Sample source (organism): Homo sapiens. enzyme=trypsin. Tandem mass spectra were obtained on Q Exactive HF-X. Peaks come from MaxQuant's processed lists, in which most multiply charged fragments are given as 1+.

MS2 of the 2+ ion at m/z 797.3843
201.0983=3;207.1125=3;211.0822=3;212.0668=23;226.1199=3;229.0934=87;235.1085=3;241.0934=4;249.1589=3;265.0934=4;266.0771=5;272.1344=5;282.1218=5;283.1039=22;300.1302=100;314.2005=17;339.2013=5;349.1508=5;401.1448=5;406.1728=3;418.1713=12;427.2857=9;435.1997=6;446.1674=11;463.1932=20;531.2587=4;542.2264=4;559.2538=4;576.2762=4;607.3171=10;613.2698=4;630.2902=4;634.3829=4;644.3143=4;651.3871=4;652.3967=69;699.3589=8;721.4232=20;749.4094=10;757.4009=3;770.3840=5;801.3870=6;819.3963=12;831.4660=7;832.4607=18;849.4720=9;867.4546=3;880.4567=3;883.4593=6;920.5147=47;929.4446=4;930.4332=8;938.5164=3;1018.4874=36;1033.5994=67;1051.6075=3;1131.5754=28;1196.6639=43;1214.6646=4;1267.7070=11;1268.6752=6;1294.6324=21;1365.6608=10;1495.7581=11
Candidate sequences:
- NNAYLAQS(ph)PQLYK(+4) - 99%
Molecular formula: C68H101[2H]4N18O24P; Calculated monoisotopic mass: 1592.7538 Da; Intensity explained: 82%; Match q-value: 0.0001; Protein match: Aspartate--tRNA ligase, cytoplasmic (DARS1, P14868); Protein positions: 242-254; Taxon: Homo sapiens; Residues whose order the peaks leave open: A6-Q7, P9-Q10, Y12-K13
Matched peaks: 201.0983 a2, 207.1125 int AY-CO, 211.0822 b2-H2O, 212.0668 b2-NH3, 226.1199 int PQ, 229.0934 b2, 235.1085 int AY, 272.1344 a3, 282.1218 b3-H2O, 283.1039 b3-NH3, 300.1302 b3, 314.2005 y2, 339.2013 int PQL, 349.1508 int NAY, 427.2857 y3, 435.1997 a4, 446.1674 b4-NH3, 463.1932 b4, 559.2538 b5-NH3, 576.2762 b5, 630.2902 b6-NH3, 652.3967 y5, 721.4232 y6-H3PO4, 801.3870 y6-H2O, 819.3963 y6, 849.4720 y7-H3PO4, 920.5147 y8-H3PO4, 929.4446 y7-H2O, 930.4332 y7-NH3, 1018.4874 y8, 1033.5994 y9-H3PO4, 1131.5754 y9, 1196.6639 y10-H3PO4, 1267.7070 y11-H3PO4, 1294.6324 y10, 1365.6608 y11